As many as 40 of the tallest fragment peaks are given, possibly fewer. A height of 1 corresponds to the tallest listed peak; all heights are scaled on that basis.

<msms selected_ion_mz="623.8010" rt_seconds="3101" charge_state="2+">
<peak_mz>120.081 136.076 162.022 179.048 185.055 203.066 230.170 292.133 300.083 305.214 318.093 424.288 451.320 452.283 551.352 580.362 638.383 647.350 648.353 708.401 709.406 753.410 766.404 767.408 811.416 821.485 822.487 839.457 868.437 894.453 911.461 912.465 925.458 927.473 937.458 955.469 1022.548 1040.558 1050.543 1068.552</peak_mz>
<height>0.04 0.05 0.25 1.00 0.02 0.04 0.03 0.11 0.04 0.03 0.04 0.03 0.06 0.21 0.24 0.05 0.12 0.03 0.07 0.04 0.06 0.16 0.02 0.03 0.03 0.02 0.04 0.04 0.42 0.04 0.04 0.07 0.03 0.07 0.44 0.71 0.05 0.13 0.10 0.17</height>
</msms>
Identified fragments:
179.05  y1 +C(cam)
292.13  y2 +I
452.28  b1 +(tmtpro)-F
551.35  b2 +V
638.38  b3 +S
753.41  b4 +D
868.44  b5 +D
955.47  b6 +S
1068.55  b7 +I
937.46  b6-H2O
1050.54  b7-H2O
424.29  a1
927.47  a6
1040.56  a7
185.06  internal-SD-H2O
203.07  internal-SD
300.08  internal-SDD-H2O
318.09  internal-SDD
120.08  F immonium
305.21  intact tag
Ranked matches: {"(tmtpro)-FVSDDSIC(cam)": "secure, 99%"}
PTMs: a TMTpro tag on the N-terminus and carbamidomethylation on C8
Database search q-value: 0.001
Organism: Mus musculus
Measured neutral mass: 1245.587 Da
Specificity: one end was not made by the enzyme
Order not shown by the fragments: none

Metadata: Species: Mus musculus. Experimental condition: extract: streptavidin-enriched biotinylated proteins; fraction: fraction 3. Proteins were subjected to digestion with trypsin. Fragmentation by HCD.